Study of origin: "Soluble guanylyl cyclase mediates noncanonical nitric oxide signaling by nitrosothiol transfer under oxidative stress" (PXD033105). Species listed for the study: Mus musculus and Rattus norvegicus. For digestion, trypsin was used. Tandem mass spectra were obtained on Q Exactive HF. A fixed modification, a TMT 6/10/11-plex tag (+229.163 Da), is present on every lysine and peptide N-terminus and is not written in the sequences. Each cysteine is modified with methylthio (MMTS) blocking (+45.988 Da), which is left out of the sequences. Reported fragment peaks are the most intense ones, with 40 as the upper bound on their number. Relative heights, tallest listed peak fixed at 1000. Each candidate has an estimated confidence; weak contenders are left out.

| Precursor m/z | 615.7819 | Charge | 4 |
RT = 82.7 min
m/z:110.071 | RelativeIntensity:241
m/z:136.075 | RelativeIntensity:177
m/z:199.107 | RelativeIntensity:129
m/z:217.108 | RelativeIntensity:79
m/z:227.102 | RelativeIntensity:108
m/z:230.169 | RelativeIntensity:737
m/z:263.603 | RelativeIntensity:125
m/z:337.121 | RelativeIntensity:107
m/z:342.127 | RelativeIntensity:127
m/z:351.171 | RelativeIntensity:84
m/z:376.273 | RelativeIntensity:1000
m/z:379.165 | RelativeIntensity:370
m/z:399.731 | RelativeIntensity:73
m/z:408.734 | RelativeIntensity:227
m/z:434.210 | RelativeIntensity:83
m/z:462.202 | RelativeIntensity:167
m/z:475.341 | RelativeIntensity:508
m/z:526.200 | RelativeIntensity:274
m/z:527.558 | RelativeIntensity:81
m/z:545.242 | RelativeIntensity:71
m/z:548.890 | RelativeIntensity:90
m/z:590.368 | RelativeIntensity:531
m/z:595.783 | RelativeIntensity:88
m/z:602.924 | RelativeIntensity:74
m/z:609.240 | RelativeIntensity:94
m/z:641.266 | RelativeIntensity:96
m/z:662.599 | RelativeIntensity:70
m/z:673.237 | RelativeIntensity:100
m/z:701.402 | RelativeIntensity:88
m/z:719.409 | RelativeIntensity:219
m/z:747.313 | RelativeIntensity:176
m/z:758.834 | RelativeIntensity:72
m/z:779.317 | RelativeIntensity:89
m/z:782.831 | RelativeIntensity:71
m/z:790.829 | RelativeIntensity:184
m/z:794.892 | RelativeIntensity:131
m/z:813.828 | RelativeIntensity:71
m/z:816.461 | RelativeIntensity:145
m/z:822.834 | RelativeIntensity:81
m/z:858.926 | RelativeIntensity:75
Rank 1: CM(+15.99)M(+15.99)AQYNRHDSPEDVK
Confidence in the match: confident
Formula: C95[13C]8H164N26[15N]2O33S4
Error: -5.0 ppm
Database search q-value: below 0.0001
Measured neutral mass: 2459.098 Da
Fragment matches: 110.071 imm. H, 136.075 imm. Y, 199.107 PE-28 internal, 227.102 PE internal, 230.169 whole tag, 342.127 PED internal, 351.171 a(1), 376.273 y(1), 379.165 b(1), 399.731 y(5)-18^2, 408.734 y(5)^2, 434.210 YNR internal, 462.202 b(2)-64, 475.341 y(2), 526.200 b(2), 548.890 b(11)^3, 590.368 y(3), 609.240 b(3)-64, 662.599 b(14)^3, 673.237 b(3), 701.402 y(4)-18, 719.409 y(4), 779.317 b(10)^2, 794.892 y(11)^2, 813.828 b(11)-18^2, 816.461 y(5), 822.834 b(11)^2, 858.926 y(12)^2